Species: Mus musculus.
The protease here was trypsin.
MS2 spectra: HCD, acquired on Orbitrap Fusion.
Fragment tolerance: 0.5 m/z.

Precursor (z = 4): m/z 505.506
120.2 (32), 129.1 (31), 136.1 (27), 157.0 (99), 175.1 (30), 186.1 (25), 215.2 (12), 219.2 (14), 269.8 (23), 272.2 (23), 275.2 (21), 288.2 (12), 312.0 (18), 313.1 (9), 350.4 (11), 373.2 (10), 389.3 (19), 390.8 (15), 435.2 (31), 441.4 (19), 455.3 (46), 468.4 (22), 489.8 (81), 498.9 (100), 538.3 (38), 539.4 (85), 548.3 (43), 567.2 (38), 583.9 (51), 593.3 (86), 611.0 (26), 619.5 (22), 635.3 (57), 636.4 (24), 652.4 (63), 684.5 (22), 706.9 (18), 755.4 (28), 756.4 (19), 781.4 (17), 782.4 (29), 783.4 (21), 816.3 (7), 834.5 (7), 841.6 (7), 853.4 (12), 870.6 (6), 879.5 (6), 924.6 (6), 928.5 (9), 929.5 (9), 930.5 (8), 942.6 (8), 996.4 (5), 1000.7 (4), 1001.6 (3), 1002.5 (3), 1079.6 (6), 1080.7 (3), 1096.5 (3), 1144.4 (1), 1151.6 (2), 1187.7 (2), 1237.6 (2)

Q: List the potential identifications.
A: RASPHSSGESVAAFSLYPR
Estimated confidence: 99%
Runners-up: none

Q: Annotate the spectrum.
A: 498.9 is b10²⁺, 157.0 is y1-H2O, 539.4 is b11-H2O²⁺, 489.8 is b10-H2O²⁺, 635.3 is y5, 583.9 is b12²⁺, 455.3 is b9²⁺, 548.3 is y4, 120.2 is imm. F, 129.1 is a1, 435.2 is y3, 175.1 is y1, 782.4 is y6, 136.1 is imm. Y, 636.4 is y5+i, 272.2 is y2, 619.5 is b13²⁺, 390.8 is b8²⁺, 853.4 is y7, 924.6 is y8, 996.4 is b10, 1237.6 is b13

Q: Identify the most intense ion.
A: Peak at m/z 498.9, assigned b10²⁺: the first 10 residues (RASPHSSGES), charge 2+.

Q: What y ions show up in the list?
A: y1, y2, y3, y4, y5, y6, y7 and y8.

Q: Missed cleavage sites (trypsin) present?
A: 1 found, after R1.

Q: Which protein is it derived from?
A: Potassium/sodium hyperpolarization-activated cyclic nucleotide-gated channel 4 (Hcn4, O70507), residues 1103 to 1121.